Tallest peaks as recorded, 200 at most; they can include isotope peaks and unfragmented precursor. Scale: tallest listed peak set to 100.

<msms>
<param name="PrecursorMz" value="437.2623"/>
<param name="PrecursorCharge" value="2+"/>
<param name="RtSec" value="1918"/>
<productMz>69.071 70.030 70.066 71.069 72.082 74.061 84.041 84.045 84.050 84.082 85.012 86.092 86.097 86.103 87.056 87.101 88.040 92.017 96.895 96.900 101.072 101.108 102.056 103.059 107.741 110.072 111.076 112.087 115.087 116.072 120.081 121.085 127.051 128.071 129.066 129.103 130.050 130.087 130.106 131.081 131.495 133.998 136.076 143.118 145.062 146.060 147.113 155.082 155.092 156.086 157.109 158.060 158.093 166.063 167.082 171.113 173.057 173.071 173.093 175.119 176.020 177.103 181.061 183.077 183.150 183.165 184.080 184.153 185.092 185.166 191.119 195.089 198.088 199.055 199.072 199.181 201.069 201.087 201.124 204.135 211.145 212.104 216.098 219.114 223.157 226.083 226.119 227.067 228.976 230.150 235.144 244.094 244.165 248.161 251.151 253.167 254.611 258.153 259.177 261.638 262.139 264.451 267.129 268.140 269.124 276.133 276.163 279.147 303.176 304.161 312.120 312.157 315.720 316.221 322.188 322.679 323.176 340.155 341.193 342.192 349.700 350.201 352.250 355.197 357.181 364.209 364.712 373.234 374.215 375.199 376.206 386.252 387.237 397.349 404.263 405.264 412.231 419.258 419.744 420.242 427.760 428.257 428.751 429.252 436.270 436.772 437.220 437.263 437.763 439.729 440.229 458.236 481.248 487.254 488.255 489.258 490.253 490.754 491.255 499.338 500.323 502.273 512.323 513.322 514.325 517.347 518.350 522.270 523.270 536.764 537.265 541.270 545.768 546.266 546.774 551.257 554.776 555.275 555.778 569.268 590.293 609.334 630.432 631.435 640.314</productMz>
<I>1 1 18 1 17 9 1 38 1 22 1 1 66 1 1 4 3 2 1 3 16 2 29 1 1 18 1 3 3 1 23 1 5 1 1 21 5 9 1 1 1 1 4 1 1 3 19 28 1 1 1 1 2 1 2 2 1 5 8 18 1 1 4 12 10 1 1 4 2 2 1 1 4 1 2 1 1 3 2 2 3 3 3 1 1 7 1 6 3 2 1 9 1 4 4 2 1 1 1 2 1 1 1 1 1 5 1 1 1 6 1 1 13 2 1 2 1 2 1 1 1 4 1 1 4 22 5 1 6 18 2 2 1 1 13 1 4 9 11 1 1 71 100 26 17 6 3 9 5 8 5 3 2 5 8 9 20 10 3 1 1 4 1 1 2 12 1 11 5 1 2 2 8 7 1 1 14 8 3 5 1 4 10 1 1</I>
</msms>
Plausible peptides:
  QDLLRTK 0.95
Mods: none
Formula: C37H68N12O12
Mass error: +2.4 ppm
Bonds covered: 6 of 6
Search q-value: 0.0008
Protein match: SEC14-like protein 2 (Sec14l2, Q99J08)
Observed mass: 872.510 Da
Peak labels: {"74.061": "immonium T", "84.045": "immonium Q-NH3", "84.082": "immonium K-NH3", "86.097": "immonium L/I", "87.101": "immonium L/I isotope", "88.040": "immonium D", "101.072": "a1", "101.108": "immonium K", "112.087": "immonium R-NH3", "129.103": "y1-H2O", "130.087": "y1-NH3", "130.106": "y1-H2O isotope", "147.113": "y1", "216.098": "a2", "226.083": "b2-H2O", "227.067": "b2-NH3", "230.150": "y2-H2O", "244.094": "b2", "248.161": "y2", "259.177": "y4++", "315.720": "y5++", "316.221": "y5++ isotope", "340.155": "b3-NH3", "357.181": "b3", "364.209": "b6++", "364.712": "b6++ isotope", "373.234": "y6++", "386.252": "y3-H2O", "387.237": "y3-NH3", "404.263": "y3", "405.264": "y3 isotope", "428.257": "precursor-H2O++", "428.751": "precursor-NH3++", "429.252": "precursor-NH3++ isotope", "437.263": "precursor++", "437.763": "precursor++ isotope", "499.338": "y4-H2O", "500.323": "y4-NH3", "517.347": "y4", "518.350": "y4 isotope", "609.334": "b5-NH3", "630.432": "y5", "631.435": "y5 isotope"}

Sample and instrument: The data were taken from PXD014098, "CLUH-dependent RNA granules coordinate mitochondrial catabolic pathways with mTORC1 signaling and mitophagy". The biological material was derived from Mus musculus. Conditions of this sample: material: primary hepatocytes; genotype: liver-specific Cluh knockout. For digestion, trypsin was used. Instrument = Q Exactive; fragmentation = HCD.